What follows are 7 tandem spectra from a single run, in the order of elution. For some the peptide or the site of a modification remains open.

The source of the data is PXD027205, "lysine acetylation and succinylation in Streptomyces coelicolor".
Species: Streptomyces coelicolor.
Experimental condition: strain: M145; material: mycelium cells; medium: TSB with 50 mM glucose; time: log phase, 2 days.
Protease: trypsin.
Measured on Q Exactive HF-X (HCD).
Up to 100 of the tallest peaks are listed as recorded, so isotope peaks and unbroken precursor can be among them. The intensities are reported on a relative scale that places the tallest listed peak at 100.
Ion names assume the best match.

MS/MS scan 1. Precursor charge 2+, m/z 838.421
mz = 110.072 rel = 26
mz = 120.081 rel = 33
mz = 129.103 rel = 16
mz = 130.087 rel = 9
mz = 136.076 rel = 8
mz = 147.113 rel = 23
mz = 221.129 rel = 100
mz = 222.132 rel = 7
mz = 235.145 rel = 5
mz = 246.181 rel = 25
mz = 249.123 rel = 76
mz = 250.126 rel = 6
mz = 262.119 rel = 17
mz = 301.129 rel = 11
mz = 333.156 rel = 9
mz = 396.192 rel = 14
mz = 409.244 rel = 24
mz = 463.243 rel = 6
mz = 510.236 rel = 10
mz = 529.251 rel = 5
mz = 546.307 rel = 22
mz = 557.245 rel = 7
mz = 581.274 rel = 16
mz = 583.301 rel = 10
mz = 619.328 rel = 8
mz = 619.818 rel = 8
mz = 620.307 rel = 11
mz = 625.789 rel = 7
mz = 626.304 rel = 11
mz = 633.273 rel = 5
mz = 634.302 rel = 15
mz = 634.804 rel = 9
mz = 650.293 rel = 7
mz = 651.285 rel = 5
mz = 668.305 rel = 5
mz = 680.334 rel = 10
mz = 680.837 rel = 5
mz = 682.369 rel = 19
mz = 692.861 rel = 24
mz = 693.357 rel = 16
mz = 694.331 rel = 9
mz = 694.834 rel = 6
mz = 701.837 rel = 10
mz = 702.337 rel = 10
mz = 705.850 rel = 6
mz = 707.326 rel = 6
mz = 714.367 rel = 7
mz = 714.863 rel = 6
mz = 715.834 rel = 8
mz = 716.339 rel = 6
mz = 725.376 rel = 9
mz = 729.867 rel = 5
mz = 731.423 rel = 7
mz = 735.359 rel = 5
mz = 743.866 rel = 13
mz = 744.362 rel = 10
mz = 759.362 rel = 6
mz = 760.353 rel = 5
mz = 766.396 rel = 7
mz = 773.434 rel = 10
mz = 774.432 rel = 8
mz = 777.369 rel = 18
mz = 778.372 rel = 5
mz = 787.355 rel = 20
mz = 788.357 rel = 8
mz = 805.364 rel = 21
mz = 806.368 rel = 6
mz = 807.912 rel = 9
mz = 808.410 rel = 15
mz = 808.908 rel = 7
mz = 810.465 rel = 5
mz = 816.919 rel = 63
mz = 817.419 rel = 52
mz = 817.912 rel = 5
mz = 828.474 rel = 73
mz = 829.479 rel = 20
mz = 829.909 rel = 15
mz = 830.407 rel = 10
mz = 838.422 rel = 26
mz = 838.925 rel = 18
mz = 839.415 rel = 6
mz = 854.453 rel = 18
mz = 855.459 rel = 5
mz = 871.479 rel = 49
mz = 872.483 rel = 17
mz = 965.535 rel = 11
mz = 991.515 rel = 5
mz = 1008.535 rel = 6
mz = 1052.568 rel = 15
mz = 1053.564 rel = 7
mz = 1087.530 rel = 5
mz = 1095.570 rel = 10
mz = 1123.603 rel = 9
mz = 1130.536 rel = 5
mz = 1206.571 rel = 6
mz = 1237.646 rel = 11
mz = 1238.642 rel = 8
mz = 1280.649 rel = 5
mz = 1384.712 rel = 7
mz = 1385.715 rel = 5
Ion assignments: 147.11: y1; 246.18: y2; 409.24: y3; 546.31: y4; 871.48: y7; 1008.54: y8; 1095.57: y9; 1280.65: y11; 714.37: y12²⁺; 249.12: b2; 396.19: b3; 510.24: b4; 581.27: b5; 668.31: b6; 805.36: b7; 1130.54: b10; 634.30: b11²⁺; 715.83: b12²⁺; 129.10: y1-H2O; 130.09: y1-NH3; 854.45: y7-NH3; 991.52: y8-NH3; 705.85: y12-NH3²⁺; 650.29: b6-H2O; 787.36: b7-H2O; 625.79: b11-NH3²⁺; 707.33: b12-NH3²⁺; 221.13: a2; 777.37: a7; 829.91: precursor-NH3²⁺; 838.42: precursor²⁺; 262.12: FN internal; 301.13: HY internal; 333.16: FNA internal; 463.24: HPGK(+43.01) internal; 529.25: GK(+43.01)HY internal; 626.30: PGK(+43.01)HY internal; 725.38: PGK(+43.01)HYV internal; 110.07: imm(H); 120.08: imm(F); 136.08: imm(Y); 222.13: a2+i; 250.13: b2+i; 634.80: b11²⁺+i; 714.86: y12²⁺+i; 716.34: b12²⁺+i; 778.37: a7+i; 788.36: b7-H2O+i; 806.37: b7+i; 830.41: precursor-NH3²⁺+i; 838.93: precursor²⁺+i; 855.46: y7-NH3+i; 872.48: y7+i
Assignment: TFFNASHPGK(+43.01)HYVK
Reliability: medium, 80%

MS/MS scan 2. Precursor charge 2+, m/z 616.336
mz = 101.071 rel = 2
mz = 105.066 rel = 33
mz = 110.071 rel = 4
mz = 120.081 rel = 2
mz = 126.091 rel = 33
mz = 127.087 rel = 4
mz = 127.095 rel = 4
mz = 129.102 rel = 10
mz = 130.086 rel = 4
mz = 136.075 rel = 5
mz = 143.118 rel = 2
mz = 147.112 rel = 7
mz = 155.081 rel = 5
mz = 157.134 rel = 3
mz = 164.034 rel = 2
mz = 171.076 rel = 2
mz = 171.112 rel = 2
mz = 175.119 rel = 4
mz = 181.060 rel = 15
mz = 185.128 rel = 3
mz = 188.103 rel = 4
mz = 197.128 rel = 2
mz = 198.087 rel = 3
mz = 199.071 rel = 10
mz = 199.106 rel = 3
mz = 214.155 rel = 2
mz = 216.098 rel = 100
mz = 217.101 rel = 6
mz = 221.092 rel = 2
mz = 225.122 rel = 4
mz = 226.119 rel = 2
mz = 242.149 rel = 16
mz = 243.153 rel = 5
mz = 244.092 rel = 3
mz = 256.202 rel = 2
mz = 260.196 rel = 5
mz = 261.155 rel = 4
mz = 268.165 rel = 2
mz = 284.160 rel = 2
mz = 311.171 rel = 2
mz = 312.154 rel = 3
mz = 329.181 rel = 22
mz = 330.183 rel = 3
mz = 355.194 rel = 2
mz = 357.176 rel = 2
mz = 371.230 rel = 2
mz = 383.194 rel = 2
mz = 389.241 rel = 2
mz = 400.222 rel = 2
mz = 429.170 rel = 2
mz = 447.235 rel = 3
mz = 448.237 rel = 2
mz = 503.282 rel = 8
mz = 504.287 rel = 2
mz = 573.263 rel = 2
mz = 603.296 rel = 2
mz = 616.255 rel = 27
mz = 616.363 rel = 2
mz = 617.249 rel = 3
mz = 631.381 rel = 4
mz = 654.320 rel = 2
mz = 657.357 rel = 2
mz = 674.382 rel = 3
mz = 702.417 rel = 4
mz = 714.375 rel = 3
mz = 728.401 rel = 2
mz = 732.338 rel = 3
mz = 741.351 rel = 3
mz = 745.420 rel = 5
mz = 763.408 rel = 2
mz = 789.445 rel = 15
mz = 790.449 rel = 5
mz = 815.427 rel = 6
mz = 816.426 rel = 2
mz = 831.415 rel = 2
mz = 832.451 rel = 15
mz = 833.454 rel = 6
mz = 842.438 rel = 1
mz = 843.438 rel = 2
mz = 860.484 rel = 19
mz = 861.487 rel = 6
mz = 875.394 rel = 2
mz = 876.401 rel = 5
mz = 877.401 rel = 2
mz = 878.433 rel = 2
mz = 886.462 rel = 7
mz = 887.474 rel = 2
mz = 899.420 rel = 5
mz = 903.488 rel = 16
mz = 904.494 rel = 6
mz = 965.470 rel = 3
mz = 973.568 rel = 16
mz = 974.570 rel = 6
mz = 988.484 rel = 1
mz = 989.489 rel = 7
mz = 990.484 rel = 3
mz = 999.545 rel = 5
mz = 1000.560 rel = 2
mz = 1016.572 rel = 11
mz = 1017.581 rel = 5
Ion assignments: 147.11: y1; 260.20: y2; 389.24: y3; 503.28: y4; 674.38: y5; 745.42: y6; 832.45: y7; 903.49: y8; 1016.57: y9; 216.10: b2; 329.18: b3; 400.22: b4; 843.44: b8; 129.10: y1-H2O; 130.09: y1-NH3; 371.23: y3-H2O; 657.36: y5-NH3; 815.43: y7-NH3; 886.46: y8-NH3; 999.55: y9-NH3; 198.09: b2-H2O; 199.07: b2-NH3; 311.17: b3-H2O; 312.15: b3-NH3; 383.19: b4-NH3; 188.10: a2; 157.13: LA-CO internal; 185.13: LA internal; 214.16: QL-CO internal; 242.15: QL internal; 244.09: NE internal; 357.18: NEL internal; 101.07: imm(Q); 217.10: b2+i; 243.15: QL internal+i; 330.18: b3+i; 504.29: y4+i; 816.43: y7-NH3+i; 833.45: y7+i; 904.49: y8+i; 1017.58: y9+i
Assignment: SQLASAK(+43.01)NELK
Reliability: fairly high, 90%
Elemental formula: C51H90N16O19
Intensity explained: 51%
Bond coverage: 9 of 10
Protein: Co-chaperone DjlA N-terminal domain-containing protein (SCO7481, Q93JB5)
Residues: 56-66
Residues whose order the peaks leave open: S1-Q2

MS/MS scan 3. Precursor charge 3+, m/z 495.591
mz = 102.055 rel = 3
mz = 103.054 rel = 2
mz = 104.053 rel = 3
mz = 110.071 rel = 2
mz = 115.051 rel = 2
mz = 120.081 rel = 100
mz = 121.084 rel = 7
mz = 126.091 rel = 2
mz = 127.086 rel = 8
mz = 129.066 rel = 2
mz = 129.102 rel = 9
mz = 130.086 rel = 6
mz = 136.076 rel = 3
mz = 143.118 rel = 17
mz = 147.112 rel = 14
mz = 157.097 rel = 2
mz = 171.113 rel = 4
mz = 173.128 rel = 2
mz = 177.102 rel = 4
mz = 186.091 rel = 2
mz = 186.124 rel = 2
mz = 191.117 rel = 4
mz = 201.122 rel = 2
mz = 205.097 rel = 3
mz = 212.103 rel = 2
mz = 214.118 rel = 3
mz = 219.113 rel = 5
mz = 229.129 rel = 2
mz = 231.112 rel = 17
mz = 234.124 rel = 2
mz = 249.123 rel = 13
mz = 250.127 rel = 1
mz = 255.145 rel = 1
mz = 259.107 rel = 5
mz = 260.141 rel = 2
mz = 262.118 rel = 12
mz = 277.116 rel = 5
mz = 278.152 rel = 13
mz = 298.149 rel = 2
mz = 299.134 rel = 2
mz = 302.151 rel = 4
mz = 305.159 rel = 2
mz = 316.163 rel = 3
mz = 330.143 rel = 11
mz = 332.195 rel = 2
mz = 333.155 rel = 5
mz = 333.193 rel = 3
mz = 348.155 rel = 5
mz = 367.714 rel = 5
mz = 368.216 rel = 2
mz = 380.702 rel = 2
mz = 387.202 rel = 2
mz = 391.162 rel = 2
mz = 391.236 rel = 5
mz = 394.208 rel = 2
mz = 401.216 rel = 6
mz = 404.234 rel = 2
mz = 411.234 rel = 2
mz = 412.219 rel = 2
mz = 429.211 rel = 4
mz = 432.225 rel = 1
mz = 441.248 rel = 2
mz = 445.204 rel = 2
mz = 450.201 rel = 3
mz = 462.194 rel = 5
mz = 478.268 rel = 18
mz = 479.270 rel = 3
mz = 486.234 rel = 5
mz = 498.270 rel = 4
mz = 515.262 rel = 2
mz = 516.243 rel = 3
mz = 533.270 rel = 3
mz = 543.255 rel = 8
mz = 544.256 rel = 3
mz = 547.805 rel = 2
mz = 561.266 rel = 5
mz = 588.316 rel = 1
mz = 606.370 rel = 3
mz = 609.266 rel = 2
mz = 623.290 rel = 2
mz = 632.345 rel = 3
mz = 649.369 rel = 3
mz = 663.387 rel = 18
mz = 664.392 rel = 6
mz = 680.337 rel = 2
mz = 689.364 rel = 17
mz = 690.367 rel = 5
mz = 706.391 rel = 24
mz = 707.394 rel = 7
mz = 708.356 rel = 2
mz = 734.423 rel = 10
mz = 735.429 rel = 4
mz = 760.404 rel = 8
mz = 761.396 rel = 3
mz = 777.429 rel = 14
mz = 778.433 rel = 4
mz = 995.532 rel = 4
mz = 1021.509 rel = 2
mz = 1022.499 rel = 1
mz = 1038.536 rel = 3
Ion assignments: 147.11: y1; 278.15: y2; 391.24: y3; 478.27: y4; 649.37: y5; 706.39: y6; 777.43: y7; 1038.54: y10; 277.12: b2; 348.16: b3; 561.27: b6; 129.10: y1-H2O; 130.09: y1-NH3; 260.14: y2-H2O; 632.35: y5-NH3; 689.36: y6-NH3; 760.40: y7-NH3; 380.70: y7-NH3²⁺; 1021.51: y10-NH3; 259.11: b2-H2O; 330.14: b3-H2O; 429.21: b4-H2O; 486.23: b5-H2O; 543.26: b6-H2O; 102.06: a1; 249.12: a2; 533.27: a6; 115.05: GG internal; 129.07: AG internal; 143.12: AV-CO internal; 157.10: VG internal; 171.11: AV internal; 173.13: SL-CO internal; 177.10: GF-CO internal; 191.12: FA-CO internal; 201.12: SL internal; 205.10: GF internal; 214.12: VGG internal; 219.11: FA internal; 229.13: GK(+43.01) internal; 262.12: GGF internal; 298.15: GK(+43.01)S-H2O internal; 316.16: GK(+43.01)S internal; 333.16: GGFA internal; 104.05: imm(M); 120.08: imm(F); 121.08: imm(F)+i; 250.13: a2+i; 479.27: y4+i; 544.26: b6-H2O+i; 690.37: y6-NH3+i; 707.39: y6+i; 778.43: y7+i
Assignment: EFAVGGFAGK(+43.01)SLMK
Reliability: fairly high, 90%
Elemental formula: C67H105N17O19S
Intensity explained: 72%
Bond coverage: 11 of 13
Protein: Multifunctional 2-oxoglutarate metabolism enzyme (SCO5281, Q9FBR4)
Residues: 472-485
Residues whose order the peaks leave open: E1-F2

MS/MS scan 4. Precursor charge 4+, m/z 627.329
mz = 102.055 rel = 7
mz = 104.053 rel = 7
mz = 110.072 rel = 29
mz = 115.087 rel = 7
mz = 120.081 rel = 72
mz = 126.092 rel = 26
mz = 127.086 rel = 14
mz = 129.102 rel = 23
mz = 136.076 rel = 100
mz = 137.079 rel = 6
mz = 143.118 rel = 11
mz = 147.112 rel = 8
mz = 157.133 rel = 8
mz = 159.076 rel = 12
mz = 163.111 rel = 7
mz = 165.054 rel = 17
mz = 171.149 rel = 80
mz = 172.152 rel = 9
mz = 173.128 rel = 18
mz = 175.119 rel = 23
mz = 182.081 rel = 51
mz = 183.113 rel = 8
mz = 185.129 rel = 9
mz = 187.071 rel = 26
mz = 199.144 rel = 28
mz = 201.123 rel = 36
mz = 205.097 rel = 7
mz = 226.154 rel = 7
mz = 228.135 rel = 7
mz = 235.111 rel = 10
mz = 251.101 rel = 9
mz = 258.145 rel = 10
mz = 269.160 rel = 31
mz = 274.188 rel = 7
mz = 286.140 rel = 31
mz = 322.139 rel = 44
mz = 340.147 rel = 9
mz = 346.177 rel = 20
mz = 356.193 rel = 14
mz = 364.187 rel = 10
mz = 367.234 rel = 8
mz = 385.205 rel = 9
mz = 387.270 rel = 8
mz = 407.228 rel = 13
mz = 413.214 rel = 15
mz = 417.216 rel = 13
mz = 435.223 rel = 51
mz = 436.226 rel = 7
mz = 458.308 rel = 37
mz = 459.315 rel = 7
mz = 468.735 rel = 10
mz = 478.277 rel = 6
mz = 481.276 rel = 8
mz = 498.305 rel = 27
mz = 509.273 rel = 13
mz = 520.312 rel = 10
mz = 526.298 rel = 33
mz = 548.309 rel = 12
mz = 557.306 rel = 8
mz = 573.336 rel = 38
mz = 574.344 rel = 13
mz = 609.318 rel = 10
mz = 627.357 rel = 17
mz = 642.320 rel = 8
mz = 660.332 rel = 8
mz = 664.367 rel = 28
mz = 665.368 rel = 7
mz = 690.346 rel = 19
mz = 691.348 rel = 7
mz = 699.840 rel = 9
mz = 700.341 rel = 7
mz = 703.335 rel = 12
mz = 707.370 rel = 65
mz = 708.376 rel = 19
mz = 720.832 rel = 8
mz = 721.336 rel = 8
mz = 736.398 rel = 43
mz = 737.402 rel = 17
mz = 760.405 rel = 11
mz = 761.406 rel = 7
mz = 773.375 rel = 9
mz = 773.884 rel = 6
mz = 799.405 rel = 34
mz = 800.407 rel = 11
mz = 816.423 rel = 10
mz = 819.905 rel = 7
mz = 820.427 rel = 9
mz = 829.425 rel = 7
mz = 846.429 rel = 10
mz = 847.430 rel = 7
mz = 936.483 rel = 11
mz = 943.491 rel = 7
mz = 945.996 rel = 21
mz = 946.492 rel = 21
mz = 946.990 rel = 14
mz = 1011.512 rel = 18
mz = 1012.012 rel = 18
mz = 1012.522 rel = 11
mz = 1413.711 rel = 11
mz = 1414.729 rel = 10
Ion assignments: 175.12: y1; 274.19: y2; 387.27: y3; 458.31: y4; 573.34: y5; 736.40: y6; 1413.71: y13; 946.00: y17²⁺; 1011.51: y18²⁺; 199.14: b2; 385.21: b4; 413.21: b8-NH3²⁺; 819.91: b16-H2O²⁺; 171.15: a2; 286.14: VGE internal; 346.18: SIY-H2O internal; 364.19: SIY internal; 435.22: ASIY internal; 478.28: GK(+42.01)LH internal; 102.06: imm(E); 104.05: imm(M); 110.07: imm(H); 126.09: imm(K(ac)-NH3); 136.08: imm(Y); 143.12: imm(K(ac)); 137.08: imm(Y)+i; 172.15: a2+i; 436.23: ASIY internal+i; 459.32: y4+i; 574.34: y5+i; 737.40: y6+i; 946.49: y17²⁺+i; 946.99: y17²⁺+2i; 1012.01: y18²⁺+i; 1012.52: y18²⁺+2i
Assignment: VVGEVMGK(+42.01)LHPHGDASIYDALVR isolated at M+1
Reliability: high, 99%
Elemental formula: C111H177N31O33S
Intensity explained: 43%
Bond coverage: 11 of 22
Protein: DNA topoisomerase (ATP-hydrolyzing) (SCO5836, O50510)
Residues: 80-102
Residues whose order the peaks leave open: G3-E4, G7-H10, P11-I17

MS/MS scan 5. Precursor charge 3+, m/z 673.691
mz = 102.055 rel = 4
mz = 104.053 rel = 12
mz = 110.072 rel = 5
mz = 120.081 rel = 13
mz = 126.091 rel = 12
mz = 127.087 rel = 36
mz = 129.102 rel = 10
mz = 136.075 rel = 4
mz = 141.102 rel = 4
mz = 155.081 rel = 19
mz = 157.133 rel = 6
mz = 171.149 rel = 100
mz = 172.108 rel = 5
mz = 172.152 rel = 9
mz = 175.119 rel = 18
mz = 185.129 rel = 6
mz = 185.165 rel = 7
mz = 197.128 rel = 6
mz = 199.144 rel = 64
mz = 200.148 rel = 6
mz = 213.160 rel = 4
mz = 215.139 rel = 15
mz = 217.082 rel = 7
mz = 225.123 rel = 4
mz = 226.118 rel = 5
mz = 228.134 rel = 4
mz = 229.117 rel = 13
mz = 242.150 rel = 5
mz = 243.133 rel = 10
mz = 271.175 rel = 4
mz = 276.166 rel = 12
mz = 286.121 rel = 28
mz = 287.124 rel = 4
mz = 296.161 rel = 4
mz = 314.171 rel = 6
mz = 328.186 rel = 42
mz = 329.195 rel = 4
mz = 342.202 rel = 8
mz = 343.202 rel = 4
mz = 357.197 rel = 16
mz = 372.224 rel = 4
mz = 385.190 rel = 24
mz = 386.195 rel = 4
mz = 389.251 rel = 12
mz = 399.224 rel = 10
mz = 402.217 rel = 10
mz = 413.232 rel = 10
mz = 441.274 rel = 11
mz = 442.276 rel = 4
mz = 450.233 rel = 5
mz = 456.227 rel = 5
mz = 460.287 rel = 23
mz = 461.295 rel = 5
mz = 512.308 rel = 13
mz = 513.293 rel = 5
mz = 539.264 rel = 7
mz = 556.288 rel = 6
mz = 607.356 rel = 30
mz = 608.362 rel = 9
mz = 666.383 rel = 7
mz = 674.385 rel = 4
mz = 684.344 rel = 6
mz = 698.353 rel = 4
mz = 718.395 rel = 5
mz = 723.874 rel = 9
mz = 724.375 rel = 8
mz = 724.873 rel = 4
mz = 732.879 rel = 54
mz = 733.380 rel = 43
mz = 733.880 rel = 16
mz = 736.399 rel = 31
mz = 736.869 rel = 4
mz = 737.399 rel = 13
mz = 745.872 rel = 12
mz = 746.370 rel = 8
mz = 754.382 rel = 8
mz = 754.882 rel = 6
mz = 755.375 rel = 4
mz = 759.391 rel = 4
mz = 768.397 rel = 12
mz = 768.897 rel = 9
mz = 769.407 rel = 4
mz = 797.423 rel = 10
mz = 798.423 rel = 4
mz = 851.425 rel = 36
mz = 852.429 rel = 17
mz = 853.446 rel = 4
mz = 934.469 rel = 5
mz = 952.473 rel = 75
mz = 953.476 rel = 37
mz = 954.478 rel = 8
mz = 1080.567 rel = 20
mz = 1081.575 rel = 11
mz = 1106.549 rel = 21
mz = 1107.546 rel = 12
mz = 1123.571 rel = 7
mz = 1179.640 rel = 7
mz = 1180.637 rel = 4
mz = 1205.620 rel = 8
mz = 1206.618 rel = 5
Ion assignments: 175.12: y1; 276.17: y2; 389.25: y3; 460.29: y4; 607.36: y5; 736.40: y6; 851.43: y7; 952.47: y8; 1123.57: y9; 754.38: y13²⁺; 199.14: b2; 328.19: b3; 441.27: b4; 512.31: b5; 666.38: b7; 797.42: b8; 372.22: y3-NH3; 442.28: y4-H2O; 934.47: y8-H2O; 1106.55: y9-NH3; 1205.62: y10-NH3; 745.87: y13-NH3²⁺; 171.15: a2; 127.09: PG-CO internal; 155.08: PG internal; 157.13: IA-CO internal; 185.13: IA internal; 197.13: LT-H2O internal; 215.14: LT internal; 217.08: TD internal; 225.12: EI-H2O internal; 226.12: APG internal; 229.12: VE internal; 243.13: EI internal; 271.18: VK(+43.01) internal; 286.12: PGM internal; 296.16: EIA-H2O internal; 314.17: EIA internal; 342.20: VEI internal; 385.19: PGMV internal; 402.22: MVK(+43.01) internal; 556.29: PGMVK(+43.01) internal; 102.06: imm(E); 104.05: imm(M); 120.08: imm(F); 172.15: a2+i; 200.15: b2+i; 287.12: PGM internal+i; 343.20: VEI internal+i; 386.20: PGMV internal+i; 608.36: y5+i; 737.40: y6+i; 746.37: y13-NH3²⁺+i; 754.88: y13²⁺+i; 798.42: b8+i; 852.43: y7+i; 953.48: y8+i; 954.48: y8+2i; 1107.55: y9-NH3+i; 1206.62: y10-NH3+i
Assignment: VVEIAPGMVK(+43.01)TDEFALTR
Reliability: fairly high, 90%
Elemental formula: C89H147N23O28S
Intensity explained: 72%
Bond coverage: 15 of 17
Protein: Oxidoreductase (SCO3298, Q9X890)
Residues: 183-200
Residues whose order the peaks leave open: P6-G7

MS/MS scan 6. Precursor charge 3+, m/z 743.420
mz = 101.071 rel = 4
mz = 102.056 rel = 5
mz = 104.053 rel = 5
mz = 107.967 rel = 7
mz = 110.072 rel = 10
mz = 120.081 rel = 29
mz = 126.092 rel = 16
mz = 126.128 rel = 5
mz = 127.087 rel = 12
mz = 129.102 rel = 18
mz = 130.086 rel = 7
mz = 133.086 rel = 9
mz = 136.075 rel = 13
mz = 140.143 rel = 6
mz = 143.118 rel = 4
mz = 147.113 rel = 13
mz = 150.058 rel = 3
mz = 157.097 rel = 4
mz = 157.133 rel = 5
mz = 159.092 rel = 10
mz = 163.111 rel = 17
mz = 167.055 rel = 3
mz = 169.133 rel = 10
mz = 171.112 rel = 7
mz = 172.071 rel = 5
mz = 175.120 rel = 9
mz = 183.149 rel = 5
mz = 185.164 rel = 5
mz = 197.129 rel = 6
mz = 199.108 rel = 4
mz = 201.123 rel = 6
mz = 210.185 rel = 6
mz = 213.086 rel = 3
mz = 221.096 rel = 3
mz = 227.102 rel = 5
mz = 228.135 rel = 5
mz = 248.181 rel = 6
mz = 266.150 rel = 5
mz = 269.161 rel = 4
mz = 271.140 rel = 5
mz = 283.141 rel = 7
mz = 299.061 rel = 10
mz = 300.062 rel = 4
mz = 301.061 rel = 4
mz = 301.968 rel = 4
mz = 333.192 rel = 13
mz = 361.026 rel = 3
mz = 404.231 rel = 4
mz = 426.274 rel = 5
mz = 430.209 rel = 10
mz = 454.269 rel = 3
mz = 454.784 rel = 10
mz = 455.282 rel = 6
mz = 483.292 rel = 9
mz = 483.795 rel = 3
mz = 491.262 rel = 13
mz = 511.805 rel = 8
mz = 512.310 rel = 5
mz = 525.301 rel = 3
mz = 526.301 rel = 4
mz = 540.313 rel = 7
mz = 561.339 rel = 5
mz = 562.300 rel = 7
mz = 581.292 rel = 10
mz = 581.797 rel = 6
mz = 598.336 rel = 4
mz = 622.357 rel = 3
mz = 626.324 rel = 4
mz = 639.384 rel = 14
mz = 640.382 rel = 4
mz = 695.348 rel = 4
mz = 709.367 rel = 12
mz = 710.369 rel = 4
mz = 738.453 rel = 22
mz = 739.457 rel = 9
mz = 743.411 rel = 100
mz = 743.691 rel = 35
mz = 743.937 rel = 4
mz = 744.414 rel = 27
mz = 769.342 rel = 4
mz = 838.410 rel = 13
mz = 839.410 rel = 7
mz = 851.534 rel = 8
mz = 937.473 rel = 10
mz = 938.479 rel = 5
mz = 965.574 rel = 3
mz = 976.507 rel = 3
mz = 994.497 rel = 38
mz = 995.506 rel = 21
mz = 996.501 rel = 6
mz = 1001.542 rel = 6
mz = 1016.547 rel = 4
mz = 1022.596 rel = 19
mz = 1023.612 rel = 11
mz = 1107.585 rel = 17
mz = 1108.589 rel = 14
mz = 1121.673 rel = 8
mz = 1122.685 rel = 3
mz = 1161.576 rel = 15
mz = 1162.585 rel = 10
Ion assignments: -
Assignment: unassigned

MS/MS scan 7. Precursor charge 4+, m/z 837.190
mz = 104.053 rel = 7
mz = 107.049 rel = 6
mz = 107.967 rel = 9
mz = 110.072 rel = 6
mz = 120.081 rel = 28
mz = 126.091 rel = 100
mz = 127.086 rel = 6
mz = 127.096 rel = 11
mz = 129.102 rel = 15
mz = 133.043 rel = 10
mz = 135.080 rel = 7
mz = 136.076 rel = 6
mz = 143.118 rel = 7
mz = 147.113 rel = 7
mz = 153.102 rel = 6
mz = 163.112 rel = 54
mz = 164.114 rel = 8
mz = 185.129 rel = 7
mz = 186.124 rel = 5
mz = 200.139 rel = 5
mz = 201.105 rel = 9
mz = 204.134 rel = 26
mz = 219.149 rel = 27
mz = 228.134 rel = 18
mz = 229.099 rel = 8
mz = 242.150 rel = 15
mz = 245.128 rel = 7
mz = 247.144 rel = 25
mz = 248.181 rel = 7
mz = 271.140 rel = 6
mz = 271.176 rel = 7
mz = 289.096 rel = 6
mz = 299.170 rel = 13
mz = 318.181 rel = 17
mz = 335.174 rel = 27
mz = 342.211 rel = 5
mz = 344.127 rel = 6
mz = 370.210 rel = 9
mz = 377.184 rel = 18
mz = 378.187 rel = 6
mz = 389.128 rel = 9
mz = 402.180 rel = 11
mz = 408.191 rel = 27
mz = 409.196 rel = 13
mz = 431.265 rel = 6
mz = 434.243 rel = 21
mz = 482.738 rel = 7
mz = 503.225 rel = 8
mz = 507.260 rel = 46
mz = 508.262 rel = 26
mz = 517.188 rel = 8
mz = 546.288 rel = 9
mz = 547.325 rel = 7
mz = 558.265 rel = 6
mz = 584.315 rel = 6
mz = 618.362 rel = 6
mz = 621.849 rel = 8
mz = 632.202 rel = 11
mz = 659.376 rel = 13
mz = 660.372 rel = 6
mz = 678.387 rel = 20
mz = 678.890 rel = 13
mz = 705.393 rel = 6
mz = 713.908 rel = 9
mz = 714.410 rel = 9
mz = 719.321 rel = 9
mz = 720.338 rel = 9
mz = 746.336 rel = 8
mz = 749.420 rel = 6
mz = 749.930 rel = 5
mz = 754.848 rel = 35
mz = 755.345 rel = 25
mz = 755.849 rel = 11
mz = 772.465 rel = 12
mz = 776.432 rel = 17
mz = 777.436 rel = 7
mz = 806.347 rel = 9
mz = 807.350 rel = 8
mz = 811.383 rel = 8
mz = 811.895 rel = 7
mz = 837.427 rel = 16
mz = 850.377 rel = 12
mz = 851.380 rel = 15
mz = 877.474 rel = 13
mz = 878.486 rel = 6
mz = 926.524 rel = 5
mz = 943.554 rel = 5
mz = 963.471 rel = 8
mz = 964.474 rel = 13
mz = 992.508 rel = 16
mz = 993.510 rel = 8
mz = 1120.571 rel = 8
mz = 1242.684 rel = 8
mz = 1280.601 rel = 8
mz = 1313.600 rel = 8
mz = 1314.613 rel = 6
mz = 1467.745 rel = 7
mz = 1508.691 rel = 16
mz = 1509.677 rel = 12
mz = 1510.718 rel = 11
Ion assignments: 147.11: y1; 204.13: y2; 335.17: y3; 434.24: y4; 547.33: y5; 618.36: y6; 776.43: y8; 877.47: y9; 992.51: y10; 1120.57: y11; 1280.60: y12; 1508.69: y14; 754.85: y14²⁺; 811.38: y15²⁺; 247.14: b2; 318.18: b3; 431.27: b4; 546.29: b5; 659.38: b6; 772.47: b7; 943.55: b8; 1242.68: b11; 621.85: b11²⁺; 678.39: b12²⁺; 713.91: b13²⁺; 749.42: b14²⁺; 129.10: y1-H2O; 186.12: y2-H2O; 746.34: y14-NH3²⁺; 926.52: b8-NH3; 705.39: b13-NH3²⁺; 219.15: a2; 228.13: AGV internal; 271.14: AAAG internal; 299.17: ANI internal; 370.21: ANIA internal; 389.13: PMC(+57.02) internal; 517.19: PMC(+57.02)Q internal; 104.05: imm(M); 120.08: imm(F); 133.04: imm(C(cam)); 678.89: b12²⁺+i; 714.41: b13²⁺+i; 755.35: y14²⁺+i; 755.85: y14²⁺+2i; 777.44: y8+i; 993.51: y10+i
Assignment: FVALDLLK(+43.01)NANIAAAGVLPMC(+57.02)QDTGTAIVMGK
Reliability: fairly high, 85%
Elemental formula: C146H245N39O44S3
Intensity explained: 48%
Bond coverage: 24 of 31
Protein: Fumarate hydratase class I (fumB, Q9FBN4)
Residues: 86-117
Residues whose order the peaks leave open: F1-V2, N9-N11, A15-V17, P19-M20, G25-T26